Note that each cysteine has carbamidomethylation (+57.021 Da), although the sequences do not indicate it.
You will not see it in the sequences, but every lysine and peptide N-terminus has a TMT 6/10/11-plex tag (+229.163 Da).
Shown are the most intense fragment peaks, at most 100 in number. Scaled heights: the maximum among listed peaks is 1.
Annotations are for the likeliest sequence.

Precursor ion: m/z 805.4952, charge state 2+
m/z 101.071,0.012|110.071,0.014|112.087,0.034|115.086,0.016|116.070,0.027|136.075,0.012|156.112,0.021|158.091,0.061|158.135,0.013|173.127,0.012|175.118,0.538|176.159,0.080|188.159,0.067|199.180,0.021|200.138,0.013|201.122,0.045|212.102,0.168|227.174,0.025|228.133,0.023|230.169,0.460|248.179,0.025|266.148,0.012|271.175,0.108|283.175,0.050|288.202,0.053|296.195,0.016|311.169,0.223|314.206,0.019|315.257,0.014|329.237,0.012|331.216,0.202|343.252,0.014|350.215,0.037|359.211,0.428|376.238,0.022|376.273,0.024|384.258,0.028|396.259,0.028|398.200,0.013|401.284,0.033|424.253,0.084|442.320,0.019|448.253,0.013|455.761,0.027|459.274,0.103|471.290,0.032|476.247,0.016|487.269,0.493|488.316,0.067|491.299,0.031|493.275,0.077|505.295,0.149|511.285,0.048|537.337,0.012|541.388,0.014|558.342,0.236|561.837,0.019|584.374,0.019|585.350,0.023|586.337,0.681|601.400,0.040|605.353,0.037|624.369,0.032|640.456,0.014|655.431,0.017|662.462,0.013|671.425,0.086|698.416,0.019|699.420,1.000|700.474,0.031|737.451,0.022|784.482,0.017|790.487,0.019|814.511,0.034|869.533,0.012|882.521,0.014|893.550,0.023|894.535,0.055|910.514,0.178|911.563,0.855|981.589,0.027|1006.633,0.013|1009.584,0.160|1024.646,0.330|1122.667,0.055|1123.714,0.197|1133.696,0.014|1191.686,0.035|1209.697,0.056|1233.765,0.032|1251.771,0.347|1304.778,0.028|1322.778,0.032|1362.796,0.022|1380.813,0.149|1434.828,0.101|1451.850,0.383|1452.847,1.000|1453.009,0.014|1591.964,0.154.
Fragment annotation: 175.118 y1 +R | 288.202 y2 +L | 401.284 y3 +L | 488.316 y4 +S | 601.400 y5 +I | 700.474 y6 +V | 814.511 y7 +N | 911.563 y8 +P | 1024.646 y9 +I | 1123.714 y10 +V | 1251.771 y11 +Q | 359.211 b1 +E | 487.269 b2 +Q | 586.337 b3 +V | 699.420 b4 +I | 910.514 b6 +PN | 1009.584 b7 +V | 1122.667 b8 +I | 1209.697 b9 +S | 1322.778 b10 +L | 158.091 y1-NH3 | 271.175 y2-NH3 | 384.258 y3-NH3 | 471.290 y4-NH3 | 584.374 y5-NH3 | 893.550 y8-H2O | 894.535 y8-NH3 | 1006.633 y9-H2O | 1233.765 y11-H2O | 1191.686 b9-H2O | 1304.778 b10-H2O | 331.216 a1 | 459.274 a2 | 558.342 a3 | 671.425 a4 | 882.521 a6 | 981.589 a7 | 173.127 int. IS-CO | 199.180 int. LL-CO | 200.138 int. QV-CO | 201.122 int. IS | 212.102 int. PN | 227.174 int. LL | 228.133 int. QV | 296.195 int. ISL-H2O | 311.169 int. PNV | 314.206 int. ISL | 424.253 int. VIPN | 511.285 int. PNVIS | 624.369 int. PNVISL | 101.071 Imm-Q | 112.087 Imm-R-NH3 | 230.169 cleaved tag
Interpretation: EQVIPNVISLLR, probability 0.99
PTMs: only the fixed ones
Elemental formula: C70[13C]4H129N18[15N]O20
Calculated monoisotopic mass: 1608.9766 Da
Matched intensity: 73%
Organism: Nematostella vectensis
Order not fixed by the main ion series: none

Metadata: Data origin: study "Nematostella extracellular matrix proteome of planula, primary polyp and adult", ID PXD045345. Sample source (organism): Nematostella vectensis. Sample conditions: material: decellularized mesoglea (extracellular matrix). Protein cleavage by trypsin. Acquisition instrument: Q Exactive.